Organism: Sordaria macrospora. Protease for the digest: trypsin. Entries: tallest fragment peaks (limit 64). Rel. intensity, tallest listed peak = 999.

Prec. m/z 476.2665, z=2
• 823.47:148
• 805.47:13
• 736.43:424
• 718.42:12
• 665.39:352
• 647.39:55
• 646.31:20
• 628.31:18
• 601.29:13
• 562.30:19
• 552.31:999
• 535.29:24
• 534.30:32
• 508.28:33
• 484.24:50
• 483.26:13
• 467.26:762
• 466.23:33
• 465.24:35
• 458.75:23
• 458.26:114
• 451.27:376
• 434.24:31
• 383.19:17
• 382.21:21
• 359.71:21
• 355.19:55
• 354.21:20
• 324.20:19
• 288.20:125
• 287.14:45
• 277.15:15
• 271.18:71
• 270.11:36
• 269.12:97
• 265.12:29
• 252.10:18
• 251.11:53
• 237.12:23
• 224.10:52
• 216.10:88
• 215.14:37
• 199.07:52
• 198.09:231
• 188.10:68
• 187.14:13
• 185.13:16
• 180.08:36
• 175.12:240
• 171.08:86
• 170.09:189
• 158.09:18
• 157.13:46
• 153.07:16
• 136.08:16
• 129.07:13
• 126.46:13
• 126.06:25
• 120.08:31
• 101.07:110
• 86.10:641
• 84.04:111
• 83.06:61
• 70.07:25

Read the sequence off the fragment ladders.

The precursor m/z of 476.2665 at charge 2+ translates to a neutral mass of 950.518 Da.

Here is the y series, read from the C-terminus and starting from water plus a proton (19.018):
y1 175.12: +156.10 = R
y2 288.20: +113.08 = L/I
y3 451.27: +163.07 = Y
y4 552.31: +101.04 = T
y5 665.39: +113.08 = L/I
y6 736.43: +71.04 = A
y7 823.47: +87.04 = S
From the final y ion to the full peptide (MH+): 128.06 = Q

b ions in order from the N-terminus, measured from a proton (1.007):
b2 216.10: +215.09 = a gap (could be N + T, or Q + S, in either order)
b3 287.14: +71.04 = A

The sequence assigned to this spectrum is QSALTYLR, and its computed mass is 950.519 Da. The ladders do not distinguish L from I.

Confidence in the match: 99%
Ion assignments: 552.31 y_4+ | 467.26 prec-H2O++ | 86.10 immonium L/I | 736.43 y_6+ | 451.27 y_3+ | 665.39 y_5+ | 175.12 y_1+ | 198.09 b_2-H2O+ | 823.47 y_7+ | 288.20 y_2+ | 84.04 immonium Q-NH3 | 101.07 a_1+ | 269.12 b_3-H2O+ | 216.10 b_2+ | 271.18 y_2-NH3+ | 188.10 a_2+ | 647.39 y_5-H2O+ | 199.07 b_2-NH3+ | 484.24 b_5-NH3+ | 157.13 int AL-CO | 287.14 b_3+ | 215.14 int LT | 270.11 b_3-NH3+ | 534.30 y_4-H2O+ | 434.24 y_3-NH3+ | 265.12 int TY | 535.29 y_4-NH3+ | 237.12 int TY-CO | 359.71 y_6-H2O++ | 382.21 b_4-H2O+ | 646.31 b_6-H2O+ | 324.20 y_5-H2O++ | 158.09 y_1-NH3+ | 383.19 b_4-NH3+ | 185.13 int AL | 136.08 immonium Y | 277.15 int YL | 187.14 int LT-CO | 483.26 b_5-H2O+ | 718.42 y_6-H2O+